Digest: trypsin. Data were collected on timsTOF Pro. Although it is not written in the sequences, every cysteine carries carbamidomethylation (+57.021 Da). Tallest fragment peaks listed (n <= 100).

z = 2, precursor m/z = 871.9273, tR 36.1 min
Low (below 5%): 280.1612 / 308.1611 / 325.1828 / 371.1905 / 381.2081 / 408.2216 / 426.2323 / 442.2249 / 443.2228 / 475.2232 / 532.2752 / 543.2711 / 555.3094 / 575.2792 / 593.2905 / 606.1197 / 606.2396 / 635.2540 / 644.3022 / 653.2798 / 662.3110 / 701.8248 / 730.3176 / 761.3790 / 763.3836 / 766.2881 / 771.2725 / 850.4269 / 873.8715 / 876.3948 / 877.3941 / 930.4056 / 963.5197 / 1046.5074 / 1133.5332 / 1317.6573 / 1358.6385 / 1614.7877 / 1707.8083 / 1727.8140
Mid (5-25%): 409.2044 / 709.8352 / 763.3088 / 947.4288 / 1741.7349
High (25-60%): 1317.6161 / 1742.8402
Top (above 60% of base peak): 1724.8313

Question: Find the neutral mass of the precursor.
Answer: A neutral mass of 1741.840 Da follows from (m/z − 1.00728) × 2.

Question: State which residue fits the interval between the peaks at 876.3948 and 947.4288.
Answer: The interval measures 71.0340 and matches alanine (A), residue mass 71.0371.

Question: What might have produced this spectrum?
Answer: QPVTPSSVAIQCGENR
ID confidence: 0.99

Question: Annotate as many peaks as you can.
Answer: 308.16 is b3-NH3 | 325.18 is b3 | 371.19 is int(PSSV) | 408.22 is b4-H2O | 409.20 is b4-NH3 | 426.23 is b4 | 442.22 is int(PSSVA) | 475.22 is y4 | 555.31 is int(PSSVAI) | 593.29 is b6-NH3 | 635.25 is y5 | 709.84 is y13^2 | 763.31 is y6 | 850.43 is b9-NH3 | 876.39 is y7 | 930.41 is y8-NH3 | 947.43 is y8 | 1046.51 is y9 | 1133.53 is y10 | 1317.62 is y12 | 1614.79 is y15 | 1742.84 is parent

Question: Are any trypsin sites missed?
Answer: No missed cleavages.